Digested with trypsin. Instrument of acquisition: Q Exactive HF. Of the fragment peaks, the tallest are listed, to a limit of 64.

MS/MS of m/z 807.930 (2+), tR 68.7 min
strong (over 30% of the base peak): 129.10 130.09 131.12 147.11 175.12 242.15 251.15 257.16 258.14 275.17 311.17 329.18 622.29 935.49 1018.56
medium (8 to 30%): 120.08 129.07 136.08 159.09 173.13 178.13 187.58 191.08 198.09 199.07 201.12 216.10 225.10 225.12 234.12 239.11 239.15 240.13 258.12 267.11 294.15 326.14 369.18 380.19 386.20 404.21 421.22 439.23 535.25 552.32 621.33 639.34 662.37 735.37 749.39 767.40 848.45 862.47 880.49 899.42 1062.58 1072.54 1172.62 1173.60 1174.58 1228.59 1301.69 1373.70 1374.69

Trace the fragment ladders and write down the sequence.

The precursor has m/z 807.930 and charge 2+, which gives a neutral mass of 1613.845 Da.

y ladder as read from the C-terminus, with water plus a proton (19.018) as the base:
y1 147.11: +128.09 = K
y2 275.17: +128.06 = Q
y3 404.21: +129.04 = E
y4 535.25: +131.04 = M
y5 622.29: +87.04 = S
y6 735.37: +113.08 = L/I
y7 848.45: +113.08 = L/I
y8 935.49: +87.04 = S
y9 1072.54: +137.05 = H
y10 1173.60: +101.06 = T
y12 1373.70: +200.10 = a gap consistent with L/I + S, or T + V
MH+ exceeds the last y ion by 241.15, corresponding to a gap consistent with L/I + Q

b ions in order from the N-terminus, measured from a proton (1.007):
b2 242.15: +241.14 = a gap consistent with L/I + Q
b3 329.18: +87.03 = S
b 767.40: +438.22 = an unread stretch
b 880.49: +113.09 = L/I

The complement of y 1173.60 lies 113.08 from b 329.18: L/I

Together the steps give {241.14}SLTHSLLSMEQK, with each open stretch written as its mass. Read L as L or I.

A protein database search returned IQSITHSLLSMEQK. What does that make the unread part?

IQ weighs 241.143, for the gap of 241.14.
Peptide mass: 1613.845 Da (calculated).

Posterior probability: 0.99
Matched peaks: b2 = 242.15; b3-H2O = 311.17; y2-NH3 = 258.14; y1-H2O = 129.10; b3 = 329.18; y2-H2O = 257.16; y1 = 147.11; y1-NH3 = 130.09; y5 = 622.29; y2 = 275.17; y8 = 935.49; y3-H2O = 386.20; y9 = 1072.54; b7 = 767.40; b2-NH3 = 225.12; HS internal = 225.10; TH internal = 239.11; b7-H2O = 749.39; y3 = 404.21; y6 = 735.37; b8 = 880.49; SI internal = 201.12; SI-CO internal = 173.13; b8-H2O = 862.47; y12 = 1373.70; QS-H2O internal = 198.09; y10 = 1173.60; y7 = 848.45; b6-H2O = 662.37; y4 = 535.25; QS internal = 216.10